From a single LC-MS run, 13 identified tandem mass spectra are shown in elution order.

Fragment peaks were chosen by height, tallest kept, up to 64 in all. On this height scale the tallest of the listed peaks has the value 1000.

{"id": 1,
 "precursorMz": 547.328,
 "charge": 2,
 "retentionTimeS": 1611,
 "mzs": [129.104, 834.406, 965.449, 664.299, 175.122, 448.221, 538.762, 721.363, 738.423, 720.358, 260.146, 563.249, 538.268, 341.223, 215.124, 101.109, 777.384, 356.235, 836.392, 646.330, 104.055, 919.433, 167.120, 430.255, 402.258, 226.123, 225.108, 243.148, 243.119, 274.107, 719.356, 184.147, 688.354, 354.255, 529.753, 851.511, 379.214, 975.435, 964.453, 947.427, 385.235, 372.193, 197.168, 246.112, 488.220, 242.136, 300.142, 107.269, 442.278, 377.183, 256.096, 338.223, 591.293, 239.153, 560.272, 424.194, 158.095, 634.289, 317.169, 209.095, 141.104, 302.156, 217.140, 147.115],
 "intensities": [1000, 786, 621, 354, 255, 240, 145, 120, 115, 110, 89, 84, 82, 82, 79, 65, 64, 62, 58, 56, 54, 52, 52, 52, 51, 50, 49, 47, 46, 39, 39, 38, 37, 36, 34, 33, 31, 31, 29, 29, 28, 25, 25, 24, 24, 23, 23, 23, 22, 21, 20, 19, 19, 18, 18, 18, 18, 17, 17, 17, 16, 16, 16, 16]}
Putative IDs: {"NKLPQATPPK": "90%"}
Elemental formula: C49H84N14O14; Protein's organism: Carnobacterium maltaromaticum; Precursor neutral mass: 1092.641 Da; Stretches of unproven order: N1-K2, P4-T7
Labelled peaks:
immonium K	101.109
y1-H2O	129.104
y1	147.115
b2-NH3	226.123
b2	243.148
b3-H2O	338.223
y3	341.223
b3	356.235
y7	738.423
y8	851.511

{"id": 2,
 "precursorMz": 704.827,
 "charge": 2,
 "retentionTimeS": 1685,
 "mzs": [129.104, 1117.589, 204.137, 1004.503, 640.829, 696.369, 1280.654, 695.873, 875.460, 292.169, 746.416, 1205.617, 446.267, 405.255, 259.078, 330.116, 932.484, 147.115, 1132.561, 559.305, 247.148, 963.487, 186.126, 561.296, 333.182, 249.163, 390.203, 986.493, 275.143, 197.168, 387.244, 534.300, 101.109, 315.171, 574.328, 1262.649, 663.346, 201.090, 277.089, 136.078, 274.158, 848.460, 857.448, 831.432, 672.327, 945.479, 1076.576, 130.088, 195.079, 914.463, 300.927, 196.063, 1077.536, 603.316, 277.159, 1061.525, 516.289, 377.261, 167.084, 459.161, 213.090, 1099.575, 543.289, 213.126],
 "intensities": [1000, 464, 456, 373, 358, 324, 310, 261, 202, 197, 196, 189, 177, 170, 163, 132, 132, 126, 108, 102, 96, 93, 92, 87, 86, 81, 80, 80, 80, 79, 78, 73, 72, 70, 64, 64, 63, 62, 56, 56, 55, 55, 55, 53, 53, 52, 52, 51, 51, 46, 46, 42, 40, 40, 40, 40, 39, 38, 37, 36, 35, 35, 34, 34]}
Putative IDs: {"EM[Oxidation]AETQEALNEK": "90%"}
Elemental formula: C56H93N15O25S; Protein's organism: Carnobacterium maltaromaticum; Precursor neutral mass: 1407.639 Da; Stretches of unproven order: E1-M2, Q6-E7, A8-L9, N10-E11
Labelled peaks:
immonium K	101.109
y1-H2O	129.104
y1-NH3	130.088
y1	147.115
b2-CH4SO	213.090
b2-H2O	259.078
b2	277.089
b3-H2O	330.116
y3	390.203
b4-H2O	459.161
y5	574.328
y7	831.432
y8-H2O	914.463
y8	932.484
y9	1061.525
y10	1132.561
Probably mixed in: KYIEEGKDLEGK (2+, m/z 704.88): y2 204.137, b2 292.169, y3 333.182, b3 405.255, y4 446.267, b4 534.300, y5 561.296, b5 663.346, y7 746.416, b7 848.460, y8 875.460, b8 963.487, y9 1004.503, b9 1076.576, y10 1117.589, b10 1205.617, b11 1262.649, y11 1280.654

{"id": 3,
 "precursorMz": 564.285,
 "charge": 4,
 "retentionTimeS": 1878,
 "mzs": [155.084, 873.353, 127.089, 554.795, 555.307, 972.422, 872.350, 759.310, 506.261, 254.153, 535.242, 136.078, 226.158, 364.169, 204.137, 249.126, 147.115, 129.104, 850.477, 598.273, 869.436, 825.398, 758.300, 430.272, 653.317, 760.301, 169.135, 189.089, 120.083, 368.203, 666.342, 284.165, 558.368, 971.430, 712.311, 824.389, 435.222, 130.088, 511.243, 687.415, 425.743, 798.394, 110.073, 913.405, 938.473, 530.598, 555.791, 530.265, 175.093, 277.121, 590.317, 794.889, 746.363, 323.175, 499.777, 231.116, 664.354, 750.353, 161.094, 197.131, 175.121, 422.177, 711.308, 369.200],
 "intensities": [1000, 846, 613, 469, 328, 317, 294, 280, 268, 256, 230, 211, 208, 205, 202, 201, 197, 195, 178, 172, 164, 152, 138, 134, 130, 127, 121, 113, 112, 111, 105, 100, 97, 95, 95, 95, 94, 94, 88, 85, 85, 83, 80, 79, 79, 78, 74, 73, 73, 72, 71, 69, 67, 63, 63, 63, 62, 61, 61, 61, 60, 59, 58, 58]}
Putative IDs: {"WATHGIPSVNNAHPHQSTSGR": "90%"}
Elemental formula: C96H144N34O30; Protein's organism: Carnobacterium maltaromaticum; Precursor neutral mass: 2253.111 Da; Stretches of unproven order: W1-I6, S8-V9, N10-H13, P14-G20
Labelled peaks:
immonium H	110.073
y1	175.121
y8 2+	435.222
y15 3+	530.265
y15 3+ isotope	530.598
b5-H2O	535.242
y12 2+	653.317
b6	666.342
y14 2+	746.363
y15 2+	794.889
y8	869.436
Probably mixed in: GPVNC[Carbamidomethyl]SFC[Carbamidomethyl]GK (2+, m/z 563.25): y1 147.115, b2 155.084, y2 204.137, b3 254.153, y3 364.169, y4 511.243, y5 598.273, y7 872.350

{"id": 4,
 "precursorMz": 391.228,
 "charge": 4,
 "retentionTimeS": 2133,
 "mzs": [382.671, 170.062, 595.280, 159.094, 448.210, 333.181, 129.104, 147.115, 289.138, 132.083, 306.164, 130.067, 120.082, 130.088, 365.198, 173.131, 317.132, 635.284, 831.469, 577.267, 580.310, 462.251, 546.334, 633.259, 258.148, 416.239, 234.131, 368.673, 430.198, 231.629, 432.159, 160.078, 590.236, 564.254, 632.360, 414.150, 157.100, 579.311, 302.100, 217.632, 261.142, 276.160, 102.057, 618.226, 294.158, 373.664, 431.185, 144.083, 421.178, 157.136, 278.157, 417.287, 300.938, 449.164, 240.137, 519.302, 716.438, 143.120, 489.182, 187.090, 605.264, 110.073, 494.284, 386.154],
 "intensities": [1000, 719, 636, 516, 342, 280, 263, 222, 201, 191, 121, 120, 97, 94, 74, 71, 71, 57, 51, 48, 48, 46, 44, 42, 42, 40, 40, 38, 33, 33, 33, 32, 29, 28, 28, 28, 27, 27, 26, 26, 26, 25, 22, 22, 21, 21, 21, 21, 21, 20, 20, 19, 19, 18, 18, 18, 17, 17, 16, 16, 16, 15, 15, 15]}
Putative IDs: {"VHGAPLGVDGIEAAKK": "90%"}
Elemental formula: C69H116N20O21; Protein's organism: Carnobacterium maltaromaticum; Precursor neutral mass: 1560.883 Da; Stretches of unproven order: V1-G3, G10-I11, A13-K15
Labelled peaks:
immonium E	102.057
immonium H	110.073
y1-H2O	129.104
y1-NH3	130.088
y1	147.115
b5 2+	231.629
b3	294.158
b4	365.198
y8 2+	416.239
y4	417.287
b5	462.251
y10 2+	494.284
y5	546.334
b7	632.360
y7	716.438
y8	831.469

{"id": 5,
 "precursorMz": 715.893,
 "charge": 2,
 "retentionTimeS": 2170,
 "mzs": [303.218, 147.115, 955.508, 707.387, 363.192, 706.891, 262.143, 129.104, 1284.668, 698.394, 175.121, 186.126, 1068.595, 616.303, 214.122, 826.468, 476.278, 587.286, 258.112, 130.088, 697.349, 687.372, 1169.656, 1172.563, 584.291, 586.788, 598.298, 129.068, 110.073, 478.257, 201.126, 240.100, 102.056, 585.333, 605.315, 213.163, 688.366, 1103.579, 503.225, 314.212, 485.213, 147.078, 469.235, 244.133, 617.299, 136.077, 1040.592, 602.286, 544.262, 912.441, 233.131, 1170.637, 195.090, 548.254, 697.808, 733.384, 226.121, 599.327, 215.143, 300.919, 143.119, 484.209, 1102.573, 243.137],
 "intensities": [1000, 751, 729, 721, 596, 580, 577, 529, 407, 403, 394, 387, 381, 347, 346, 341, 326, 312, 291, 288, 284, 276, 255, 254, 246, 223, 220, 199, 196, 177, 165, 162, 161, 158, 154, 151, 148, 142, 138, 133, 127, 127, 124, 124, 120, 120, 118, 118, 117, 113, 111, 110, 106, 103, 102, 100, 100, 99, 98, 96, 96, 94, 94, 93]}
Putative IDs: {"RAGINSVQELTDK": "99%"}
Elemental formula: C59H103N19O22; Precursor neutral mass: 1429.771 Da; Stretches of unproven order: R1-S6
Labelled peaks:
immonium E	102.056
y1-H2O	129.104
y1-NH3	130.088
y1	147.115
y2-H2O	244.133
y2	262.143
y3	363.192
y4	476.278
b9 2+	478.257
b11 2+	585.333
b6	599.327
y5	605.315
b7	698.394
prec-H2O 2+	706.891
prec-NH3 2+	707.387
y6	733.384
b8	826.468
b9	955.508
a10	1040.592
b10	1068.595
b11	1169.656
b12	1284.668

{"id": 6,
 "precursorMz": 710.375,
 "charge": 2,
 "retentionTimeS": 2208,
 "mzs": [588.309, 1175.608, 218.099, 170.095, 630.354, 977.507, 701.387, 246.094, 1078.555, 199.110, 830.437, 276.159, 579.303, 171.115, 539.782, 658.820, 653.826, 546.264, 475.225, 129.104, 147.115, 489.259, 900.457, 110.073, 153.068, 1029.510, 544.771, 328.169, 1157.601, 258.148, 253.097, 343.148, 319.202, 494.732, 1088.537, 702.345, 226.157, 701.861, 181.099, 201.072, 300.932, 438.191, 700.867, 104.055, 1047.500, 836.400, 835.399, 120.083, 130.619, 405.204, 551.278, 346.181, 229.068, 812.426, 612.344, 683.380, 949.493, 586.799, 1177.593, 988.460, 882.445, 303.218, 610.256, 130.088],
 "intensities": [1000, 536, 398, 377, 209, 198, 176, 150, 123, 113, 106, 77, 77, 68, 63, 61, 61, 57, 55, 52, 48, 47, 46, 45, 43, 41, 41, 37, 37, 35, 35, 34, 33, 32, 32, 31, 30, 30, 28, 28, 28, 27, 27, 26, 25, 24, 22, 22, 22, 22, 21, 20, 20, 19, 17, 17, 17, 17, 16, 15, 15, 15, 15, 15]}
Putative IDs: {"HDEDIHQLIATK": "90%"}
Elemental formula: C61H98N18O21; Precursor neutral mass: 1418.735 Da; Stretches of unproven order: H1-D2, E3-I5, H6-Q7
Labelled peaks:
immonium H	110.073
y1-H2O	129.104
y1-NH3	130.088
y1	147.115
b2	253.097
y3	319.202
b7 2+	438.191
b8 2+	494.732
b9 2+	551.278
b10 2+	586.799
b5	610.256
prec-NH3 2+	701.861
b8	988.460
Probably mixed in: NMPTFEAPKEEK (2+, m/z 710.85): b2 246.094, y2 276.159, b3 343.148, y3 405.204, y5 630.354, y7 830.437, y8 977.507, y9 1078.555, y10 1175.608

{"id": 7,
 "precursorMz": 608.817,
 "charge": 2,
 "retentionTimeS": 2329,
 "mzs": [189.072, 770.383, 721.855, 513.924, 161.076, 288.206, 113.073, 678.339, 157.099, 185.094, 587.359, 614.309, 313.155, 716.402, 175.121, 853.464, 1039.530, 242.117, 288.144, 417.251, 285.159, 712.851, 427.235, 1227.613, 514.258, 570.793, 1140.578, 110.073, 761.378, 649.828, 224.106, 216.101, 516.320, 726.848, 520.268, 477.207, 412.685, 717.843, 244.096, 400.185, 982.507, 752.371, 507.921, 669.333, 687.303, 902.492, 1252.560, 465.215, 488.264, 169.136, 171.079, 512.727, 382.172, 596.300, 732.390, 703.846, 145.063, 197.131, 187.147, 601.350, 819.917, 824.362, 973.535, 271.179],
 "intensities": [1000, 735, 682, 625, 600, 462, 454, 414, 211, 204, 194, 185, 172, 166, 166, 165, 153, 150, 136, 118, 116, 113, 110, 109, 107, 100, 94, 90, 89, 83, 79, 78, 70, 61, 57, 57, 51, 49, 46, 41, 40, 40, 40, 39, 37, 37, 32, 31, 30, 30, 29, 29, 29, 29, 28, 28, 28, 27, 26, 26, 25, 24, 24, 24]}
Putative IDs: {"NEAGLMIGQQR": "90%"}
Elemental formula: C49H85N17O17S; Protein's organism: Carnobacterium maltaromaticum; Precursor neutral mass: 1215.619 Da; Stretches of unproven order: N1-E2, G4-L5, G8-Q10
Labelled peaks:
y1	175.121
a2	216.101
b2	244.096
y4	488.264
y5	601.350
y6	732.390
y8	902.492
y9	973.535
Probably mixed in: GMVPSGASTGEHEAVELR (3+, m/z 609.64): b2 189.072, y2 288.206, y3 417.251, y4 516.320, y5 587.359, y6 716.402, y7 853.464, y8 982.507, y9 1039.530, y10 1140.578, y11 1227.613

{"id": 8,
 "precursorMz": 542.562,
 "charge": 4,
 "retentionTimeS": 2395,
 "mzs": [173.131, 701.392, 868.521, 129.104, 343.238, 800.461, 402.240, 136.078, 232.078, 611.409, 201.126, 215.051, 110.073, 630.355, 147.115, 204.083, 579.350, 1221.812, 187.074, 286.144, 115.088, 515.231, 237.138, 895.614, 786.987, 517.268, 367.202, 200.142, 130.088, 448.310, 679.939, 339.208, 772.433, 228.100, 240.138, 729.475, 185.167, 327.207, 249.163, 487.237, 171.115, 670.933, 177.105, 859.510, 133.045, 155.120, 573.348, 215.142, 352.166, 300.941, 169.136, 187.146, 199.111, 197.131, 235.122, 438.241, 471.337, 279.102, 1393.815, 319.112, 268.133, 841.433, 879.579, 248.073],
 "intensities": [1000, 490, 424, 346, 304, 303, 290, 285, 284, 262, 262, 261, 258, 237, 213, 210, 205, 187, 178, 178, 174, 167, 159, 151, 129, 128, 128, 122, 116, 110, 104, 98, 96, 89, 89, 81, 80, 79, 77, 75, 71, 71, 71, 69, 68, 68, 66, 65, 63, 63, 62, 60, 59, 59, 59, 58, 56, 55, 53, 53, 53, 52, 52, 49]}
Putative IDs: {"AC[Carbamidomethyl]SIYDVHPTKPTLLKPVK": "99%"}
Elemental formula: C99H163N25O27S; Protein's organism: Carnobacterium maltaromaticum; Precursor neutral mass: 2166.219 Da; Stretches of unproven order: A1-C2, P9-K11, P12-L15, P17-V18
Labelled peaks:
immonium H	110.073
y1-H2O	129.104
y1-NH3	130.088
immonium C(cam)	133.045
immonium Y	136.078
y1	147.115
a2	204.083
b2	232.078
b3	319.112
int(PTK)	327.207
y3	343.238
int(DVH)	352.166
y8 2+	448.310
y4	471.337
int(YDVH)	515.231
y15 3+	579.350
y11 2+	611.409
y12-H2O 2+	670.933
y12 2+	679.939
y13 2+	729.475
y14 2+	786.987
y15-H2O 2+	859.510
y15 2+	868.521
y8	895.614
y11	1221.812

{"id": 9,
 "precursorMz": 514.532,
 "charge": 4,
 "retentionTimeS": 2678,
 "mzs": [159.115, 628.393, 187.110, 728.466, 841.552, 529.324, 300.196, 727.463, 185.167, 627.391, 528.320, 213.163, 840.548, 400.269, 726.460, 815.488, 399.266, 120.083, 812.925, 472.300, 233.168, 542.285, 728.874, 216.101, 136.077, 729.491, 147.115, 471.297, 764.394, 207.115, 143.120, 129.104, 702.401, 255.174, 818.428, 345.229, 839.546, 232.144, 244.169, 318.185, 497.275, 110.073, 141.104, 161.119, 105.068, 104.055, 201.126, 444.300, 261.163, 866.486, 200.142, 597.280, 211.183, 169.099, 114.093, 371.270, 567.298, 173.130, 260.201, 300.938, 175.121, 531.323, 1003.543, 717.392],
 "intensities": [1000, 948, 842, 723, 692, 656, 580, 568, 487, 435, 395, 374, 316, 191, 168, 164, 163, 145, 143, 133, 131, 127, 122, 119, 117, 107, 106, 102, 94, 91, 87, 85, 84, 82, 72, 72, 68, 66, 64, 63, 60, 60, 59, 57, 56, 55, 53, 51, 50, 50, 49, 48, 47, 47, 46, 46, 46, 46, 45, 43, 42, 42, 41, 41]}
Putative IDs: {"IFGIPASGTHAHSLVQTYR": "90%"}
Elemental formula: C93H143N27O26; Protein's organism: Carnobacterium maltaromaticum; Precursor neutral mass: 2054.099 Da; Stretches of unproven order: I1-F2, S7-A11, S13-V15, Q16-Y18
Labelled peaks:
immonium H	110.073
immonium F	120.083
immonium Y	136.077
y1	175.121
a2	233.168
b2	261.163
b3	318.185
b5	528.320
y15 3+	542.285
y4	567.298
y13 2+	728.874
y14 2+	764.394
y15 2+	812.925
y7	866.486
y8	1003.543

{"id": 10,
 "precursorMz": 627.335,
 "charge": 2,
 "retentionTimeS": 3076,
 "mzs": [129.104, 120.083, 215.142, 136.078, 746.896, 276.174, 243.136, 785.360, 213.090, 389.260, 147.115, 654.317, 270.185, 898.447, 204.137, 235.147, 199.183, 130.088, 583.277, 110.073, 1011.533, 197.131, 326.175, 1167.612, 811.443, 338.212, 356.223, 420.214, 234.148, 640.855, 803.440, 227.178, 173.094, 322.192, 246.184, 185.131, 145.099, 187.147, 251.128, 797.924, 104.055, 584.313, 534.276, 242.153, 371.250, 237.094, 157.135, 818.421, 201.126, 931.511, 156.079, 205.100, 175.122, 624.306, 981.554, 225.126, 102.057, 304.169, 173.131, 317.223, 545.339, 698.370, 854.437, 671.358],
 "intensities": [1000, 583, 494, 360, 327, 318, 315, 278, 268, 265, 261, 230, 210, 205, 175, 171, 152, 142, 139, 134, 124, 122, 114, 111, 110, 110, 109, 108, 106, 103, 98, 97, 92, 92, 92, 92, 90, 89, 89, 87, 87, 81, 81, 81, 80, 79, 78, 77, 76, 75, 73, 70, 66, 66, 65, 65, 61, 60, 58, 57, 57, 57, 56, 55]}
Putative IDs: {"EIILMAYGESK": "99%"}
Elemental formula: C56H92N12O18S; Protein's organism: Carnobacterium maltaromaticum; Precursor neutral mass: 1252.655 Da; Stretches of unproven order: E1-I2, G8-E9
Labelled peaks:
a1	102.057
immonium M	104.055
y1-H2O	129.104
y1-NH3	130.088
immonium Y	136.078
y1	147.115
a2	215.142
b2-H2O	225.126
y2	234.148
b2	243.136
b3-H2O	338.212
b3	356.223
y4	420.214
y5	583.277
y6	654.317
y7	785.360
y8	898.447
y9	1011.533
Probably mixed in: FKLPDIGEGIHEGEIVK (3+, m/z 627.68): y2 246.184, b2 276.174, b3 389.260, y5 545.339, y7 811.443, y9 981.554, y11 1167.612

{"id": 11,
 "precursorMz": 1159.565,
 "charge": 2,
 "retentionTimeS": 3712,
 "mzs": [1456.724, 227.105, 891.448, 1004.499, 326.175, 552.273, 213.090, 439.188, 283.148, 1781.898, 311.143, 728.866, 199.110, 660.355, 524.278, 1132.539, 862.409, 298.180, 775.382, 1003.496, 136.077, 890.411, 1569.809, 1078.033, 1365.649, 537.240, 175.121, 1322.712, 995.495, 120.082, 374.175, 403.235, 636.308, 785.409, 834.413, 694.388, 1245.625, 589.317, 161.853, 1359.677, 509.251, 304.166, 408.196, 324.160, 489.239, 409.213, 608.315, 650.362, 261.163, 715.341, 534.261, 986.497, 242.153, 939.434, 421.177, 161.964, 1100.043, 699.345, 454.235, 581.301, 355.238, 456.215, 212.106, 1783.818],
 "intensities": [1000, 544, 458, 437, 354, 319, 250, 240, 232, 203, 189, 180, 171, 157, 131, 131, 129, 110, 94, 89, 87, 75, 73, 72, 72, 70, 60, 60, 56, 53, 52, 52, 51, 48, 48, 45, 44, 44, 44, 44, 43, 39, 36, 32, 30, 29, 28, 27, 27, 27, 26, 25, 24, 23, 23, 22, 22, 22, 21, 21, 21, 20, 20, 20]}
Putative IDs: {"YFPEPDIPNLEIDDAWVER": "99%"}
Elemental formula: C107H152N24O34; Protein's organism: Carnobacterium maltaromaticum; Precursor neutral mass: 2317.115 Da; Stretches of unproven order: P5-D6
Labelled peaks:
immonium F	120.082
immonium Y	136.077
y1	175.121
int(PE-CO)	199.110
int(PN)	212.106
int(PD)	213.090
int(PE)	227.105
a2	283.148
y2	304.166
b2	311.143
int(PEP)	324.160
int(PDI)	326.175
int(FPE)	374.175
y3	403.235
b3	408.196
int(PEPD)	439.188
int(PNLE)	454.235
b4	537.240
int(PEPDI)	552.273
y4	589.317
int(PDIPNL)	650.362
y5	660.355
y12 2+	728.866
y6	775.382
y13 2+	785.409
y14-NH3 2+	834.413
b7	862.409
y7	890.411
y15 2+	891.448
y17-H2O 2+	995.495
y8	1003.496
y17 2+	1004.499
y18 2+	1078.033
y9	1132.539
y10	1245.625
y11	1359.677
y12	1456.724
y13	1569.809
y15	1781.898

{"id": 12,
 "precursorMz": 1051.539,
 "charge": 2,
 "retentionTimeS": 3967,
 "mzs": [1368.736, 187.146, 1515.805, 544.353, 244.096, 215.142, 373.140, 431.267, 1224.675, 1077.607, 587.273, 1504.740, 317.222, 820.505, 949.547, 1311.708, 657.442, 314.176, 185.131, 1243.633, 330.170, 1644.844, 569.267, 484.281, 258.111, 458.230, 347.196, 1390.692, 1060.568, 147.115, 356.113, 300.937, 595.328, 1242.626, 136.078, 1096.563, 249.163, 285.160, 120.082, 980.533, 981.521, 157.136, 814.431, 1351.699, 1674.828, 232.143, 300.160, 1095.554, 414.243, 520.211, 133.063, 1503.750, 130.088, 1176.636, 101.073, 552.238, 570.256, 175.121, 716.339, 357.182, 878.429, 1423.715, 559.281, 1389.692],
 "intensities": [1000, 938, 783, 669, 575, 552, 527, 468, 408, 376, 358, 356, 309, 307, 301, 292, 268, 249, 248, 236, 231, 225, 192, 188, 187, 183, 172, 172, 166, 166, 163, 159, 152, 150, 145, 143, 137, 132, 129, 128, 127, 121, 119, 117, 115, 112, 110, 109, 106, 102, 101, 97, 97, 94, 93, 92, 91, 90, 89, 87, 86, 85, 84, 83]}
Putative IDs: {"TIDQEFGSFQEYILNGLK": "99%"}
Elemental formula: C96H144N22O31; Protein's organism: Carnobacterium maltaromaticum; Precursor neutral mass: 2101.063 Da; Stretches of unproven order: T1-I2, G16-L17
Labelled peaks:
immonium Q	101.073
immonium F	120.082
y1-NH3	130.088
immonium Y	136.078
y1	147.115
a2	187.146
b2	215.142
int(DQ)	244.096
int(QE)	258.111
int(LNG)	285.160
y3	317.222
b3	330.170
int(IDQ)	357.182
int(DQE)	373.140
y4-NH3	414.243
y4	431.267
b4	458.230
int(DQEF)	520.211
y5	544.353
a5	559.281
b5-H2O	569.267
b5	587.273
y6	657.442
b6-H2O	716.339
y7	820.505
y8	949.547
y9	1077.607
y10	1224.675
y11	1311.708
y12-NH3	1351.699
y12	1368.736
y13	1515.805
y14	1644.844

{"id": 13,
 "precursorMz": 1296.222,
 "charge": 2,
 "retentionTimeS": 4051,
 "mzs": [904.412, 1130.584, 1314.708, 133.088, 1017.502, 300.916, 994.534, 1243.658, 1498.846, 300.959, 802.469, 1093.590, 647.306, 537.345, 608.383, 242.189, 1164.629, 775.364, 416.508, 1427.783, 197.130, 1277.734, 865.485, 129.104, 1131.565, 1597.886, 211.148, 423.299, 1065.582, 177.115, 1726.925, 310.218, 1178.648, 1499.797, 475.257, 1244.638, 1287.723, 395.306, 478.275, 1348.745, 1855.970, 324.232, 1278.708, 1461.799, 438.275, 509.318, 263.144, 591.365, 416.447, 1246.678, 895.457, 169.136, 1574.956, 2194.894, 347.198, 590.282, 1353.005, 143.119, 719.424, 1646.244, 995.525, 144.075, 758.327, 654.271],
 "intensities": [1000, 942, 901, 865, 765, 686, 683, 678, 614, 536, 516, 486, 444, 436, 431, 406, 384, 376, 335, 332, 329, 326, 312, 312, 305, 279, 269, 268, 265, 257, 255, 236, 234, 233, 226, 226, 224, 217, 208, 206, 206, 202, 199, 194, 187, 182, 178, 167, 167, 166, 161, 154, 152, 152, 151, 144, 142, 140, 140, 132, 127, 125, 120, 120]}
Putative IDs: {"VPLLNAQEEVALALLIEQGDQEAK": "99%"}
Elemental formula: C114H191N29O39; Protein's organism: Carnobacterium maltaromaticum; Precursor neutral mass: 2590.429 Da; Stretches of unproven order: E22-K24
Labelled peaks:
y1-H2O	129.104
a2	169.136
b2	197.130
int(PL)	211.148
b3	310.218
int(PLL)	324.232
y3	347.198
a4	395.306
b4	423.299
int(PLLN)	438.275
y4	475.257
b5	537.345
y5	590.282
b6-NH3	591.365
b6	608.383
y6	647.306
b7-NH3	719.424
y7-NH3	758.327
y7	775.364
b8	865.485
y8	904.412
b9	994.534
y9	1017.502
b10	1093.590
y10	1130.584
b11	1164.629
y11	1243.658
y23 2+	1246.678
b12	1277.734
prec-NH3 2+	1287.723
y12	1314.708
b13	1348.745
y13	1427.783
y14	1498.846
b15	1574.956
y15	1597.886
y16	1726.925
y17	1855.970

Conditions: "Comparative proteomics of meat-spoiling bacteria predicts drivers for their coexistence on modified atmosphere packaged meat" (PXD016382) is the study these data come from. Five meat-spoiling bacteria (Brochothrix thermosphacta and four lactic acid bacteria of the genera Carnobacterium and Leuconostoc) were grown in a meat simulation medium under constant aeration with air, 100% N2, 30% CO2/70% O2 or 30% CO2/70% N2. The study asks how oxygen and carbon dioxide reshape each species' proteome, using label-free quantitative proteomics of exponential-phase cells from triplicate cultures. Sample conditions: material: bacterial cells; medium: meat simulation medium; time: exponential growth phase. Peptides were produced with trypsin as the protease. MS2 spectra: HCD, acquired on Q Exactive HF-X.